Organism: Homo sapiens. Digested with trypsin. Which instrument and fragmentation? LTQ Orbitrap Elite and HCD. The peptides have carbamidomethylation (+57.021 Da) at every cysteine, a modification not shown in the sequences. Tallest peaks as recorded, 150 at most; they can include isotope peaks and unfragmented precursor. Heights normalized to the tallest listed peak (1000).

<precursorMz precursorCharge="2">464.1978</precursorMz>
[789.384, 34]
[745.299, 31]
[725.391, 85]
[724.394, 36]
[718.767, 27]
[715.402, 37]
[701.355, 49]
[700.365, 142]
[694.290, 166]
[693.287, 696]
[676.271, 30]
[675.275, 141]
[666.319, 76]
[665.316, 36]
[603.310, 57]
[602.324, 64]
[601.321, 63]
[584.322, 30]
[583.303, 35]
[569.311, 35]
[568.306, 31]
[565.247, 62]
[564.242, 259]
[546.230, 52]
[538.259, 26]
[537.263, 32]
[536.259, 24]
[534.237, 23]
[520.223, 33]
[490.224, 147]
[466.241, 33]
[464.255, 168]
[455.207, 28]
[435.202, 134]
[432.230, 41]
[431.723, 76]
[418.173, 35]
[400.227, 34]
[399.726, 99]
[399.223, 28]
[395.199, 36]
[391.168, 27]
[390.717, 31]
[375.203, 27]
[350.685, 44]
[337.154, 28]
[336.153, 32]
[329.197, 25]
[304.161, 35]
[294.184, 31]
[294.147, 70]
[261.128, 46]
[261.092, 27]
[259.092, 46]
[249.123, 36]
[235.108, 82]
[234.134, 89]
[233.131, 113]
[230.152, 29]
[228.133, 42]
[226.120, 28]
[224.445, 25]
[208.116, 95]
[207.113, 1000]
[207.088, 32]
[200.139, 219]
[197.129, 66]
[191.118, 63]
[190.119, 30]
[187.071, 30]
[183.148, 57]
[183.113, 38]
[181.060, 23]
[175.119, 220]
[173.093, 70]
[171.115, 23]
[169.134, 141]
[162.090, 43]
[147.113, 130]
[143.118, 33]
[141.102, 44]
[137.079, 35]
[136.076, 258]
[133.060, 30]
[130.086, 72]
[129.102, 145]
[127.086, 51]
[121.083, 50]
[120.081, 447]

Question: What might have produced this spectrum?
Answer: SFEEMER 98%

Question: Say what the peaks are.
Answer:
- 120.08: imm(F)
- 121.08: imm(F) iso1
- 175.12: y1
- 207.11: a2
- 208.12: a2 iso1
- 235.11: b2
- 259.09: EE internal
- 261.09: EM internal
- 304.16: y2
- 336.15: a3
- 418.17: y3-NH3
- 435.20: y3
- 546.23: y4-H2O
- 564.24: y4
- 565.25: y4 iso1
- 675.28: y5-H2O
- 693.29: y5
- 694.29: y5 iso1

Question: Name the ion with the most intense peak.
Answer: The signal at m/z 207.113 is annotated a2: the first 2 residues (SF), charge 1+, minus CO.